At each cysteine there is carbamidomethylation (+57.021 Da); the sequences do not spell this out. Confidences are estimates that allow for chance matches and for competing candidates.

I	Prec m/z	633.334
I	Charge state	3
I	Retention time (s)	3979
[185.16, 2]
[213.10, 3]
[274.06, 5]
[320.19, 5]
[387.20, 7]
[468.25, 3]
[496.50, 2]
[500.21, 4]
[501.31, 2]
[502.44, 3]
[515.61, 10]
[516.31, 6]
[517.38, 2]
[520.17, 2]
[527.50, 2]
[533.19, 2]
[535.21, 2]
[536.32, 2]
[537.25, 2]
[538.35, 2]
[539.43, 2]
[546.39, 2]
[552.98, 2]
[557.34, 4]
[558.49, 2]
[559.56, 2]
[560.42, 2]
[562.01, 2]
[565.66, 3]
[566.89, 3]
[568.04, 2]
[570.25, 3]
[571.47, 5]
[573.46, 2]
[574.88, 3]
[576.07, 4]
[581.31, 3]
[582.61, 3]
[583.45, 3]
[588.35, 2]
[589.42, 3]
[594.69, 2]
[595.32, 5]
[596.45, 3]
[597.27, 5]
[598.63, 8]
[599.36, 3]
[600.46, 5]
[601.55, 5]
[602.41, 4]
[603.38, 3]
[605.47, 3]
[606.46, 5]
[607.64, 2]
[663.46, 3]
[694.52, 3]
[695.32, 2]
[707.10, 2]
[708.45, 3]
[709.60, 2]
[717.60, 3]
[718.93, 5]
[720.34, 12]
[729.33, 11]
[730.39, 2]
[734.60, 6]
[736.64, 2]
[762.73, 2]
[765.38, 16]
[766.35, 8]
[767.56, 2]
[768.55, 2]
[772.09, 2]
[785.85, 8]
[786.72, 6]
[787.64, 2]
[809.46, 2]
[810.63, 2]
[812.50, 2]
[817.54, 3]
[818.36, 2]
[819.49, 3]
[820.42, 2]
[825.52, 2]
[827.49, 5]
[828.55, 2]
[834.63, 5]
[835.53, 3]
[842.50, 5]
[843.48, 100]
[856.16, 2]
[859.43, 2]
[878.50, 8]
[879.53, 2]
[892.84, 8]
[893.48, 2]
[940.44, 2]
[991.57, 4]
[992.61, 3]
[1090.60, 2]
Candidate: IVDMNEGALLLPHFNSK (0.99)
Mods: none
Molecular formula: C85H136N22O25S
Monoisotopic mass: 1896.9768 Da
Explained intensity: 29%
Cleavages seen: 4 of 16
Specificity: one end was not made by the enzyme
Order taken from the database: I1-V2, D3-M4, N5-L10, P12-K17
Peak annotations:
843.48: y15²⁺
720.34: y13²⁺
729.33: y6
842.50: y7
213.10: b2
730.39: y6 13C

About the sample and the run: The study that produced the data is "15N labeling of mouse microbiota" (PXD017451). Protease used: trypsin. Note that the data were acquired on LTQ Orbitrap Elite with CID fragmentation. Fragments were measured at unit resolution, so match them within 0.5 m/z.